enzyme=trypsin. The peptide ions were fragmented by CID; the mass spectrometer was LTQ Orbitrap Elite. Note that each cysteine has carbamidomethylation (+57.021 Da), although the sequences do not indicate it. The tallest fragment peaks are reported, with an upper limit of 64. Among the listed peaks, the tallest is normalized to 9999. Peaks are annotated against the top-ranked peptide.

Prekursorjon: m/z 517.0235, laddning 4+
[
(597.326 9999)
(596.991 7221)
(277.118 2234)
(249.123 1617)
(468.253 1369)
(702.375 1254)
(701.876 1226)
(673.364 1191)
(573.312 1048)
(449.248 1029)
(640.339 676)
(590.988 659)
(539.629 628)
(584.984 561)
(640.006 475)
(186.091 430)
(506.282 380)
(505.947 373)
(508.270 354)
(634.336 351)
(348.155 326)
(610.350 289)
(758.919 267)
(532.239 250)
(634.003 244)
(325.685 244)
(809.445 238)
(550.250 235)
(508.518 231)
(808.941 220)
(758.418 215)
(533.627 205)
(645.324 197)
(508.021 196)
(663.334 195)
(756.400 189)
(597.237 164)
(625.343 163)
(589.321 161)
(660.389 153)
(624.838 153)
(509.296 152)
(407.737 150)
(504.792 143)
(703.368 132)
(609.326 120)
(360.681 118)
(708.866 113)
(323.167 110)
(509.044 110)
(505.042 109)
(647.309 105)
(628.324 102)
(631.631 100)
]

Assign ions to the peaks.
a2 249.12 | b2 277.12 | y5 2+ 325.69 | b3 348.16 | y11 3+ 449.25 | y12 3+ 468.25 | y13 3+ 505.95 | y13 3+ isotope 506.28 | b5-H2O 532.24 | y14 3+ 539.63 | b5 550.25 | y15 3+ 573.31 | y9 2+ 589.32 | y16 3+ 596.99 | y16 3+ isotope 597.33 | y10 2+ 624.84 | y10 2+ isotope 625.34 | y17 3+ 640.01 | y17 3+ isotope 640.34 | b6-H2O 645.32 | b6 663.33 | y11 2+ 673.36 | y12 2+ 701.88 | y12 2+ isotope 702.38 | y13 2+ 758.42 | y13 2+ isotope 758.92 | y14 2+ 808.94 | y14 2+ isotope 809.45

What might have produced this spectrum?
FEATTLGPALREEFEARK 0.99

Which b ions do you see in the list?
b2, b3, b5 and b6.

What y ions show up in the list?
y5, y9, y10, y11, y12, y13, y14, y15, y16 and y17.

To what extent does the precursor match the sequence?
Against the calculated m/z of 517.0233, the error is +0.4 ppm.